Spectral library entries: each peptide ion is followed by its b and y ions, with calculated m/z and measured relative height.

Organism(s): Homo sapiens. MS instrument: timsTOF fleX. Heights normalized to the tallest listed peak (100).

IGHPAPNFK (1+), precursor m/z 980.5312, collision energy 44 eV
405.224 / 64 <b4>, 476.262 / 73 <b5>, 505.277 / 31 <y4>, 673.367 / 100 <y6>, 687.357 / 40 <b7>, 810.426 / 47 <y7>, 834.426 / 52 <b8>

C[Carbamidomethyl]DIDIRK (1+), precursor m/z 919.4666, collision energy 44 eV
389.149 / 69 <b3>, 416.298 / 71 <y3>, 504.176 / 87 <b4>, 617.260 / 78 <b5>, 644.409 / 100 <y5>, 773.361 / 55 <b6>

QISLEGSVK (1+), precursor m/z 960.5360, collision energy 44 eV
519.277 / 100 <y5>, 571.309 / 92 <b5>, 628.330 / 86 <b6>, 719.393 / 69 <y7>, 814.430 / 49 <b8>

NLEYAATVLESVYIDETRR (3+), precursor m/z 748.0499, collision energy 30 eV
228.134 / 33 <b2>, 357.177 / 50 <b3>, 520.240 / 39 <b4>, 526.280 / 72 <y8^2+>, 561.310 / 43 <y4>, 591.277 / 34 <b5>, 634.318 / 6 <y10^2+>, 662.314 / 6 <b6>,
676.337 / 23 <y5>, 690.859 / 56 <y11^2+>, 790.918 / 77 <y13^2+>, 826.436 / 57 <y14^2+>, 861.955 / 90 <y15^2+>, 862.430 / 46 <b8>, 943.486 / 100 <y16^2+>, 1008.008 / 62 <y17^2+>